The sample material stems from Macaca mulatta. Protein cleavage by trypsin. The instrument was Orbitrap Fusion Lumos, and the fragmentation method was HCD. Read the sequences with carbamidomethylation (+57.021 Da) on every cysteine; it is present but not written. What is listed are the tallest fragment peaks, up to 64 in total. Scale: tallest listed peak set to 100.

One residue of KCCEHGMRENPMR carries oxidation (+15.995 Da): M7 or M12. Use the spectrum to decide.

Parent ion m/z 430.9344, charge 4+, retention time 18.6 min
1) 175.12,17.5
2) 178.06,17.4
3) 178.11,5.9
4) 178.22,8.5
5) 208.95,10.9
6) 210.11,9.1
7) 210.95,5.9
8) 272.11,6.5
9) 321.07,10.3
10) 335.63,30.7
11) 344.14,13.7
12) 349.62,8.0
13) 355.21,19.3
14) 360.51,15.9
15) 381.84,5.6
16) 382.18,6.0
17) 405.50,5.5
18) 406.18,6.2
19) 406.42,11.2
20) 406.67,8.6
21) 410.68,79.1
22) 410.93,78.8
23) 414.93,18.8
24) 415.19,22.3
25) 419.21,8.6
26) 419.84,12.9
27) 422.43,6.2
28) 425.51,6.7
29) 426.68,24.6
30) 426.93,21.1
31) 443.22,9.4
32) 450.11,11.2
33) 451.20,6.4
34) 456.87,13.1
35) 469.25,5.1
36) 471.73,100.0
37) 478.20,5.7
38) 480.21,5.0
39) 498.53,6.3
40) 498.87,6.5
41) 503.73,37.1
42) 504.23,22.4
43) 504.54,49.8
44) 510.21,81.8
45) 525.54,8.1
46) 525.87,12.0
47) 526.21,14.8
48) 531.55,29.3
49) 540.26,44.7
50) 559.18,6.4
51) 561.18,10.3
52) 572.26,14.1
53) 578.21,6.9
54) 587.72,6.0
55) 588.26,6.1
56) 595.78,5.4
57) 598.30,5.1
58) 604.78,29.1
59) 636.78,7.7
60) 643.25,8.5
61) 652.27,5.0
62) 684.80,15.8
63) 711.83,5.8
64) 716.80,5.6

y3++ at 210.11 and y3+ at 419.21 will fit M12 but will not fit M7. The modified residue is M12: KCCEHGMRENPM(+15.99)R.

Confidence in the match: 0.98
Assigned peaks:
175.12,y1+
178.11,y3-CH4SO++
210.11,y3++
272.11,b2-NH3+
349.62,b5-NH3++
355.21,y3-CH4SO+
381.84,y9+++
382.18,y9+++ iso1
414.93,precursor-CH4SO++++
415.19,precursor-CH4SO++++ iso1
419.21,y3+
426.68,precursor-NH3++++
426.93,precursor-NH3++++ iso1
469.25,y4-CH4SO+
471.73,y8-CH4SO++
478.20,y11+++
503.73,y8++
531.55,y12+++
540.26,y9-CH4SO++
561.18,b4-NH3+
572.26,y9++
578.21,b4+
598.30,y5-CH4SO+
604.78,y10-CH4SO++
636.78,y10++
643.25,b10-NH3++
684.80,y11-CH4SO++
716.80,y11++